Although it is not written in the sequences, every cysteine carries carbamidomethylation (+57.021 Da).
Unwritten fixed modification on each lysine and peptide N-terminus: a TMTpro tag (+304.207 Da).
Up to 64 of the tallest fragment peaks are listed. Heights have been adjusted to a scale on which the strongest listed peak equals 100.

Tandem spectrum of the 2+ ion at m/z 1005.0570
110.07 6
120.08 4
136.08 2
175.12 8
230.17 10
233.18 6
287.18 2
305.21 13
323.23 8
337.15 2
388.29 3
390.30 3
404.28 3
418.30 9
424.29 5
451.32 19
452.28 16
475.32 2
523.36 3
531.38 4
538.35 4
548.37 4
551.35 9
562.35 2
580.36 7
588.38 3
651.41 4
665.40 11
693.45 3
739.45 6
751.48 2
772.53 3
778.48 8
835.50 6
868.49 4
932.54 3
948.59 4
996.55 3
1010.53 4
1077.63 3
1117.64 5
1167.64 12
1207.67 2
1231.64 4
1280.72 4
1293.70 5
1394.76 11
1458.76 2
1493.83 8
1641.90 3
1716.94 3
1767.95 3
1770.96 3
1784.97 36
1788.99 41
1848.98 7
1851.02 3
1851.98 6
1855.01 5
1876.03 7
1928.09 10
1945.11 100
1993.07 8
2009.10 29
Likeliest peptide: FVNLGIEESPALM[Oxidation]LR
Match confidence: firm
Modified residues: oxidation on M13 | Calculated monoisotopic mass: 2008.0988 Da | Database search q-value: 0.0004 | Species: Python bivittatus | Neutral mass: 2008.099 Da
Peak annotations: 175.12 y1, 1231.64 y11, 1458.76 y13, 452.28 b1, 551.35 b2, 665.40 b3, 778.48 b4, 835.50 b5, 948.59 b6, 1077.63 b7, 1293.70 b9, 739.45 y7-64, 868.49 y8-64, 1167.64 y11-64, 1280.72 y12-64, 1394.76 y13-64, 1493.83 y14-64, 424.29 a1, 523.36 a2, 2009.10 precursor, 120.08 imm(F), 305.21 intact tag

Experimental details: Material from Python bivittatus was analysed. Sample conditions: material: heart ventricle tissue; mixed: pooled feeding timepoints (TMT multiplex). The enzyme used for digestion was trypsin. The mass spectrometer used for acquisition was Q Exactive HF-X. Fragments with a clear isotope pattern were recalculated as singly charged ions.